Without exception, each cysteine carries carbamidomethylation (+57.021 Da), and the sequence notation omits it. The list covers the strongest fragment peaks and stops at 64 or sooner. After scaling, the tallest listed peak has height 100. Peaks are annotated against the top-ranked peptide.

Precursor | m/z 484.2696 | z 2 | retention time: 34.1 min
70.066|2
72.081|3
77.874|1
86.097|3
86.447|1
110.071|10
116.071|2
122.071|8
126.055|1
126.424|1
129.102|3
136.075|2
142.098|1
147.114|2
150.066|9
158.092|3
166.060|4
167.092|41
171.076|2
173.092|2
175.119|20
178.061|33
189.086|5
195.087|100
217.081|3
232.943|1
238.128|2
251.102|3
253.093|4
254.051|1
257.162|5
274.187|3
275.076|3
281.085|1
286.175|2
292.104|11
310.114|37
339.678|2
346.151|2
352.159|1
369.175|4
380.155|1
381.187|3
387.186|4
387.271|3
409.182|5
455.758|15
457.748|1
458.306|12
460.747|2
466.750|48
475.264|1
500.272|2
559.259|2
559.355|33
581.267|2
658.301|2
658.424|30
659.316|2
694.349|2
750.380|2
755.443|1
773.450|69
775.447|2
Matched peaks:
175.119	y_1 +R
274.187	y_2 +V
387.271	y_3 +I
458.306	y_4 +A
559.355	y_5 +T
658.424	y_6 +V
773.450	y_7 +D
455.758	y_8 2+ +H
195.087	b_2 +GH
310.114	b_3 +D
409.182	b_4 +V
581.267	b_6 +TA
694.349	b_7 +I
158.092	y_1-NH3
257.162	y_2-NH3
755.443	y_7-H2O
292.104	b_3-H2O
167.092	a_2
381.187	a_4
475.264	precursor-H2O 2+
173.092	TA internal
253.093	HD internal
286.175	TAI internal
352.159	HDV internal
387.186	DVTA internal
72.081	imm. V
86.097	imm. L/I
110.071	imm. H
Interpretation: GHDVTAIVR
How sure: near certain
Runners-up: -
PTMs: none; Molecular formula: C41H70N14O13; Theoretical neutral mass: 966.5247 Da; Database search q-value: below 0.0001; Protein: Oxidoreductase (BATR1942_16265, A0ABM5M227); Order taken from the database: none

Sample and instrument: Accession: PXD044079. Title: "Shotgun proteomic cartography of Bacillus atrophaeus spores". The sample under study is from Bacillus atrophaeus ATCC 9372. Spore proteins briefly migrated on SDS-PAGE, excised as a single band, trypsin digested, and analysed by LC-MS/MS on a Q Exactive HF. Experimental condition: strain: ATCC 9372; material: spores; extract: SDS-PAGE single band, trypsin digest. Digestion enzyme: trypsin. Spectrometer: Q Exactive HF.